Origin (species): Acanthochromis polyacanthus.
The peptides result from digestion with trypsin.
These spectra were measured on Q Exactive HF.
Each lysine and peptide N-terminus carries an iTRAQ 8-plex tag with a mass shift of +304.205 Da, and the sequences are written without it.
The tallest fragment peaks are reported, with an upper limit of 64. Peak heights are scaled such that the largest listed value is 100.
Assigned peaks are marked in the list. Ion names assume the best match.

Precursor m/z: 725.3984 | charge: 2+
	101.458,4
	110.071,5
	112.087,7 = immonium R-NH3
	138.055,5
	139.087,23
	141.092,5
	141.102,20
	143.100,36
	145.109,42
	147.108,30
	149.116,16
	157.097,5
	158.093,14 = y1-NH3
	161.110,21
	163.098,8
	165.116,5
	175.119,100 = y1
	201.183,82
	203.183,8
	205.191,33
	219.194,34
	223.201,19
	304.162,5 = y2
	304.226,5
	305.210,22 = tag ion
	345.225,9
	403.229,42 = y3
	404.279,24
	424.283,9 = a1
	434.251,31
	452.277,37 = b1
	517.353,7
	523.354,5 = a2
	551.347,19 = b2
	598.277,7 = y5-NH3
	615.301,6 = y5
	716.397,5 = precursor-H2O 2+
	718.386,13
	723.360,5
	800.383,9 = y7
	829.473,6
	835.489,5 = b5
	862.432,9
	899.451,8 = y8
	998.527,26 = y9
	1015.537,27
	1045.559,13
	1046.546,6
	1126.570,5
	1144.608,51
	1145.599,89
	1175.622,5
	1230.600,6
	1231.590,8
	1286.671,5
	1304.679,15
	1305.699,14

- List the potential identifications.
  {"FVVANPDVER": "90%"}

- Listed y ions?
  y1, y2, y3, y5, y7, y8 and y9.

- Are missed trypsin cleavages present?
  It has none.